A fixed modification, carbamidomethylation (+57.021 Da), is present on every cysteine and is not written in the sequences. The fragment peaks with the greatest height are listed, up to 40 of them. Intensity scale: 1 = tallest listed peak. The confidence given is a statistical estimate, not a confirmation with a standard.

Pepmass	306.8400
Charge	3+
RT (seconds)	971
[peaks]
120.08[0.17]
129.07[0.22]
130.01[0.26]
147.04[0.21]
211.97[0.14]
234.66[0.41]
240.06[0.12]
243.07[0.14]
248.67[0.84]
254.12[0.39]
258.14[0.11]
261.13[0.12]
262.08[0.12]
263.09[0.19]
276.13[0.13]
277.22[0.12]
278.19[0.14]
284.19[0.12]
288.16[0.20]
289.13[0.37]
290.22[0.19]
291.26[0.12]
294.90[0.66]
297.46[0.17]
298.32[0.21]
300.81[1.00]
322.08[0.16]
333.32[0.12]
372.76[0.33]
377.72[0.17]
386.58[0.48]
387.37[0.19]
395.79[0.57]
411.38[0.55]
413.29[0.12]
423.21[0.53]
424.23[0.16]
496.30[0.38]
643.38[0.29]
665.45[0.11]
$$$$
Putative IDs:
1. PREIEFK (75%)
2. PREIFEK (15%)
Two adjacent residues could be the other way round.
Measured neutral mass: 917.498 Da
Labelled peaks, assuming the first: 147.04 = y1, 423.21 = y3, 665.45 = y5, 333.32 = y5++, 411.38 = y6++, 254.12 = b2, 496.30 = b4, 248.67 = b4++, 386.58 = b6++, 129.07 = y1-H2O, 130.01 = y1-NH3, 276.13 = y2-H2O, 377.72 = b6-H2O++, 300.81 = parent-H2O+++, 120.08 = imm(F), 424.23 = y3 13C

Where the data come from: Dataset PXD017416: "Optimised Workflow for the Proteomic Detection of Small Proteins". The sample is from Bacillus subtilis subsp. subtilis str. 168. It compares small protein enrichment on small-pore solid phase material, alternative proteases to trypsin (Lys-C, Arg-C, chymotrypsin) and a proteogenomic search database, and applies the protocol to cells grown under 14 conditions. Cells sonicated; optional small-protein enrichment on 8.5 nm pore styrene-divinylbenzene resin; TCEP/iodoacetamide; digestion with trypsin, Lys-C or Arg-C (RapiGest in main experiment); C18 tips; nanoLC C18 20 cm; top20 CID on Orbitrap Elite or top10 HCD on Q Exactive. Experimental condition: strain: 168 trp+; material: cells (intracellular proteins); extract: Lys-C digest; method: LTQ Orbitrap Elite, CID. Digestion of the proteins employed trypsin. Fragmented by CID. The fragment scans are low resolution (about ±0.5 m/z).